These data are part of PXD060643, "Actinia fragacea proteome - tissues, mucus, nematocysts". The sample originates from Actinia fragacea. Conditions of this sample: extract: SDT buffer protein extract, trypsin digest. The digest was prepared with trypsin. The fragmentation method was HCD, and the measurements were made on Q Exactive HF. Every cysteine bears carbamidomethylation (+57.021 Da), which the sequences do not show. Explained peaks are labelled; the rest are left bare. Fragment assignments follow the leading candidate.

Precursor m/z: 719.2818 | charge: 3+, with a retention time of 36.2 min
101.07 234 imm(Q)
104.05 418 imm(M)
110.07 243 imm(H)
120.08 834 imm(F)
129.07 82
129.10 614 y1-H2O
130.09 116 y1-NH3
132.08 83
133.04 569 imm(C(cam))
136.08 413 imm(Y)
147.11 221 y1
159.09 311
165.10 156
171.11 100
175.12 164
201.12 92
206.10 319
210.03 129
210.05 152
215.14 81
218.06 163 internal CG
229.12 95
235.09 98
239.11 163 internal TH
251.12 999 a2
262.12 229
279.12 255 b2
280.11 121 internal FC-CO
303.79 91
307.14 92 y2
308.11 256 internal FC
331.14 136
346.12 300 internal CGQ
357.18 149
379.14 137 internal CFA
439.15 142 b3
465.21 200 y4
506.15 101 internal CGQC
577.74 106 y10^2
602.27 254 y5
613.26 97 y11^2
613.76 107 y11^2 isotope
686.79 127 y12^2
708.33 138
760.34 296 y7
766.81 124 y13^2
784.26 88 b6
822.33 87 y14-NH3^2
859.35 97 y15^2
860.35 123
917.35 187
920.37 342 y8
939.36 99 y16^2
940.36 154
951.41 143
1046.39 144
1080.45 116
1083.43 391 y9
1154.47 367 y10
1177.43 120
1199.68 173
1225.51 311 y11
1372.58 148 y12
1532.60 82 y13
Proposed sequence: MFCGQCFAAYCGTHGTCK (confidence 99%)
Molecular formula: C89H130N26O27S5; Explained intensity: 72%; Bond coverage: 13 of 17; Residues the ladder does not order: M1-F2, G4-Q5, G12-T13, G15-T16